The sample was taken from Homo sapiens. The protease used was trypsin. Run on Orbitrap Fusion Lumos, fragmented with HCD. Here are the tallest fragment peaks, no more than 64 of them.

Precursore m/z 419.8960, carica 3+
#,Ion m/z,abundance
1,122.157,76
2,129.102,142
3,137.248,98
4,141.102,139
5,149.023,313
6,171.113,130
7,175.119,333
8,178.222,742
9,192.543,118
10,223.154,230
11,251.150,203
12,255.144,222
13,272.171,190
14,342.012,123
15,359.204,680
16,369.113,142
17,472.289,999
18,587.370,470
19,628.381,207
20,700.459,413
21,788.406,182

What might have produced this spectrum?
LNK(gg)C(cam)GVISPR
Reliability: 0.99

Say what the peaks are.
| m/z | ion |
|---|---|
| 175.12 | y1 |
| 272.17 | y2 |
| 359.20 | y3 |
| 472.29 | y4 |
| 628.38 | y6 |
| 788.41 | y7 |
| 255.14 | y2-NH3 |